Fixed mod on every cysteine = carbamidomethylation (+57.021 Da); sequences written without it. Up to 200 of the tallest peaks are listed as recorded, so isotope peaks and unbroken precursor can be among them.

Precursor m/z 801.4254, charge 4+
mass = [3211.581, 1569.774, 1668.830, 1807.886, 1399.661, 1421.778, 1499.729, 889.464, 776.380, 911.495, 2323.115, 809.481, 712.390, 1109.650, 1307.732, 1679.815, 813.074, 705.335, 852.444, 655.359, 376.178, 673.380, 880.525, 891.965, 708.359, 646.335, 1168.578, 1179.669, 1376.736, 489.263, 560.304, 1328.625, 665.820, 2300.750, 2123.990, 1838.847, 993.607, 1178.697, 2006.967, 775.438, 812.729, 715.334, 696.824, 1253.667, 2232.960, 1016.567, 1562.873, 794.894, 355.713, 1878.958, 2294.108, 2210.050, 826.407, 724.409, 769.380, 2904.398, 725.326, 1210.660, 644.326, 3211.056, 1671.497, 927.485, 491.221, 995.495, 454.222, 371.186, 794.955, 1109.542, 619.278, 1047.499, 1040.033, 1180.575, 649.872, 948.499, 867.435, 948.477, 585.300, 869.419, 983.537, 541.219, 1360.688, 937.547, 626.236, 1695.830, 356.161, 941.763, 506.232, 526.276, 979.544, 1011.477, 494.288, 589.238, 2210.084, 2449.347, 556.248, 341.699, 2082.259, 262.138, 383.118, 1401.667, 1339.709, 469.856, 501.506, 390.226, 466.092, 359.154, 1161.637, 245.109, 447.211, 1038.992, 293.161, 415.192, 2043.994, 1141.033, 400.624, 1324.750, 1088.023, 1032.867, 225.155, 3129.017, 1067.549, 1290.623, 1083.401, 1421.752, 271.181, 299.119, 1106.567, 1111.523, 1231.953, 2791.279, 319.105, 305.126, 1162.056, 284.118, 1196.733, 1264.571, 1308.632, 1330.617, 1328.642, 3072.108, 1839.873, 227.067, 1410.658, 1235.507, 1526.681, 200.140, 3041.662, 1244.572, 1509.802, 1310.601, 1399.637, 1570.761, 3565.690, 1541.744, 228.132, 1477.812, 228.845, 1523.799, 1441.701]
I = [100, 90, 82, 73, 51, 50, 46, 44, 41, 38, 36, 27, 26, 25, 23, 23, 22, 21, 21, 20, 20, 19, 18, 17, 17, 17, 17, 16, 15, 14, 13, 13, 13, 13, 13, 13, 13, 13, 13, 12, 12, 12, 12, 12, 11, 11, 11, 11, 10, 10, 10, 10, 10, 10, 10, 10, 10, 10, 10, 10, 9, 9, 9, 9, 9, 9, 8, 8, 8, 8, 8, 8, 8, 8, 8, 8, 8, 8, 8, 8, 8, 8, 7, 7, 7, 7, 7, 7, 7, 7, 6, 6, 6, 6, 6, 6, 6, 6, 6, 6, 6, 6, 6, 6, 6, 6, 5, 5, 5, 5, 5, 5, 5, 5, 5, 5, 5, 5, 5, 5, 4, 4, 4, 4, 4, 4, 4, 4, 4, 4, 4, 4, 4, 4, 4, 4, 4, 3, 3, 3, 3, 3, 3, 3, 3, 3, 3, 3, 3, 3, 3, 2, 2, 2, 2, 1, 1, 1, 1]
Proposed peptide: KKPEQVVALDAQNIVAVACGEAHTLALNDK
Estimated probability: 99%
Formula: C138H232N40O45S
Theoretical neutral mass: 3201.6816 Da
Error: -2.8 ppm
Intensity explained: 33%
Bond coverage: 19 of 29
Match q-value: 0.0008
From protein: Probable E3 ubiquitin-protein ligase HERC4 (Herc4, Q6PAV2)
Position in protein: 73-102
Taxon: Mus musculus
Assignments: 262.138 -> y2 | 376.178 -> y3 | 489.263 -> y4 | 560.304 -> y5 | 673.380 -> y6 | 911.495 -> y8 | 1168.578 -> y11 | 1328.625 -> y12 | 1399.661 -> y13 | 1569.774 -> y15 | 1668.830 -> y16 | 948.477 -> y18++ | 2210.084 -> y21 | 1360.688 -> y26++ | 355.713 -> b6++ | 809.481 -> b7 | 880.525 -> b8 | 993.607 -> b9 | 1179.669 -> b11 | 1307.732 -> b12 | 1421.778 -> b13 | 245.109 -> y2-NH3 | 359.154 -> y3-NH3 | 1310.601 -> y12-H2O | 776.380 -> y15-H2O++ | 826.407 -> y16-NH3++ | 1878.958 -> y18-NH3 | 2006.967 -> y19-NH3 | 1161.637 -> b11-H2O

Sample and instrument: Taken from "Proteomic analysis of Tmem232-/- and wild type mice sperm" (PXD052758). Sample source (organism): Mus musculus. The sample: material: sperm from caudal epididymis; time: 8 weeks old; multiplexed genotypes: Tmem232 knockout and wild type. The proteins underwent trypsin digestion. Note that the instrument was timsTOF Pro. Fragments with a clear isotope pattern were recalculated as singly charged ions.